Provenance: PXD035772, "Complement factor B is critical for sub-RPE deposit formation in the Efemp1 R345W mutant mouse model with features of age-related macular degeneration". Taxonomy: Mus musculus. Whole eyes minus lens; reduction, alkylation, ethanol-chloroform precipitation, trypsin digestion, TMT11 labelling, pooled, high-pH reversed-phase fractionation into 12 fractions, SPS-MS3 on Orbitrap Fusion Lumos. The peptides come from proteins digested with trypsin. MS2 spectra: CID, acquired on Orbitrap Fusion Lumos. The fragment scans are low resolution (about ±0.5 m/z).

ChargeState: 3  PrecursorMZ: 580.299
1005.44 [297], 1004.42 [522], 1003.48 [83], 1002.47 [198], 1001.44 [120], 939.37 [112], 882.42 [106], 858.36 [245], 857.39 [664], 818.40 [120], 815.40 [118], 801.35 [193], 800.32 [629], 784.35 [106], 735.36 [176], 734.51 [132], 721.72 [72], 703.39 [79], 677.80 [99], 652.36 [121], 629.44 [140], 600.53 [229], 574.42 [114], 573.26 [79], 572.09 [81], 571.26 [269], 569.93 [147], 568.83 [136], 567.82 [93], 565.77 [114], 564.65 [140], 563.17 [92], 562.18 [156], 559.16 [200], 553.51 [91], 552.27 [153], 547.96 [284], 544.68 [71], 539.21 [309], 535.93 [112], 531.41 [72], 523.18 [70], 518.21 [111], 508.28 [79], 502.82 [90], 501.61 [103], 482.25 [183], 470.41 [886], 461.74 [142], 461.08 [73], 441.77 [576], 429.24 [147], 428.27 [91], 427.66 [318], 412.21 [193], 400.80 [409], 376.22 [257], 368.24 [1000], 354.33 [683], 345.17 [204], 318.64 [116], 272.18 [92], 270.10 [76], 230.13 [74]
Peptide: (tmt)-DHGPVFGPCSQLPR (very high, 99%)
Chemical formula: C74[13C]4H120N21[15N]O21S
Explained intensity: 58%
Cleavages seen: 10 of 13
Protein match: Retinaldehyde-binding protein 1 (Rlbp1, Q9Z275)
Species: Mus musculus
Assignments: b3^2 (270.10); y2 (272.18); b4^2 (318.64); b1 (345.17); b5^2 or y3-17 (368.24); y7^2 (400.80); y8^2 (429.24); b6^2 (441.77); b7-18^2 (461.08); b7^2 (470.41); b2 (482.25); b3 (539.21); y10^2 (552.27); p-18^3 (574.42); y12^2 (629.44); b11^2 (677.80); y6 (703.39); b12^2 (734.51); b5 (735.36); y7 (800.32); y7 isotope (801.35); y8 (857.39); y8 isotope (858.36); b6 (882.42); b7 (939.37); y9 (1004.42); y9 isotope (1005.44)